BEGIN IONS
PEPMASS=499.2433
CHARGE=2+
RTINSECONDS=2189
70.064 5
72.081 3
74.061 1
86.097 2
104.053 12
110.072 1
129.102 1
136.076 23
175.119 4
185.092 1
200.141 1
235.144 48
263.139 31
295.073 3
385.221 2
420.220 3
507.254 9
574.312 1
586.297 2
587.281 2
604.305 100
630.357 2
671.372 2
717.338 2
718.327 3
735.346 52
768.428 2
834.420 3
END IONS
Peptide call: YVMPSSSAR (confidence 99%)
Chemical formula: C42H68N12O14S; Calculated mass: 996.4699 Da; Precursor mass error: +2.2 ppm; Share of listed intensity explained: 94%; Backbone bonds with an ion: 6 of 8; Measured neutral mass: 996.472 Da
Identified fragments: imm. P = 70.064 | imm. V = 72.081 | imm. M = 104.053 | imm. Y = 136.076 | y1 = 175.119 | int PS = 185.092 | a2 = 235.144 | b2 = 263.139 | y4 = 420.220 | y5 = 507.254 | y6-18 = 586.297 | y6-17 = 587.281 | y6 = 604.305 | y7-18 = 717.338 | y7-17 = 718.327 | y7 = 735.346 | y8 = 834.420

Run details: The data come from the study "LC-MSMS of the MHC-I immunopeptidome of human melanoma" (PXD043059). Derived from Homo sapiens. Conditions of this sample: extract: MHC class I immunoprecipitated peptides. Digestion: none; peptides measured without protease treatment. What were the spectra measured on? orbitrap.